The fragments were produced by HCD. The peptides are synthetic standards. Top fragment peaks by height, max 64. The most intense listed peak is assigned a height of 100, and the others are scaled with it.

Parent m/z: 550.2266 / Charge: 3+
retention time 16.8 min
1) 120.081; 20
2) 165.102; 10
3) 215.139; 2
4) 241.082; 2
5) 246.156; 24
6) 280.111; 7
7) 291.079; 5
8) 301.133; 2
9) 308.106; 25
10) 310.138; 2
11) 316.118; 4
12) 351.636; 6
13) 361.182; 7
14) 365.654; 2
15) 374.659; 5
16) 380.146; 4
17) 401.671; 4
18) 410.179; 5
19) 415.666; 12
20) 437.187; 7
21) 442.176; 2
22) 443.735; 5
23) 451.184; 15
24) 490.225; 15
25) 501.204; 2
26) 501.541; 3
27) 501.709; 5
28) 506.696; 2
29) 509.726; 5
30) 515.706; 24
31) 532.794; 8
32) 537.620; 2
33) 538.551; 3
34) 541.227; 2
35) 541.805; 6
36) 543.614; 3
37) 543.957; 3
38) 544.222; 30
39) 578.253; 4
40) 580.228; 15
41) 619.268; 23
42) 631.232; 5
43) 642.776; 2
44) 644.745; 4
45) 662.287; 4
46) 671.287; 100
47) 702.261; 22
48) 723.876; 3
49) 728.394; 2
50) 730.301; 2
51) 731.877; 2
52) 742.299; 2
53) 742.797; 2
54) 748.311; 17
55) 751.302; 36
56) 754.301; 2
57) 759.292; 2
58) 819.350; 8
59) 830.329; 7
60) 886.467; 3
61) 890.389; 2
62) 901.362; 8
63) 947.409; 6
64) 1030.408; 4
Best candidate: FC[Carbamidomethyl]GEHAGAAEEEDAR (0.99)
Chemical formula: C66H97N21O27S | Calculated mass: 1647.6583 Da | Precursor error: -0.2 ppm | Cleavages seen: 13 of 14 | Measured neutral mass: 1647.658 Da | Residues the ladder does not order: A14-R15
Labelled peaks:
ion	m/z
y2+	246.156
y3+	361.182
y4+	490.225
y5+	619.268
y5++	310.138
y6+	748.311
y6++	374.659
y7+	819.350
y7++	410.179
y8+	890.389
y9+	947.409
y10++	509.726
y11++	578.253
y12++	642.776
y13++	671.287
y14++	751.302
y14+++	501.204
b2+	308.106
b5+	631.232
b5++	316.118
b6+	702.261
b6++	351.636
b7+	759.292
b7++	380.146
b8+	830.329
b8++	415.666
b9+	901.362
b9++	451.184
b10+	1030.408
b10++	515.706
b11++	580.228
b12++	644.745
y5-H2O++	301.133
y6-H2O+	730.301
y6-H2O++	365.654
y8-NH3++	437.187
y13-H2O++	662.287
y14-H2O++	742.299
b9-H2O++	442.176
b10-H2O++	506.696
a2+	280.111
precursor-H2O+++	544.222
imm F	120.081
y14+++ 13C	501.541
y14-H2O++ 13C	742.797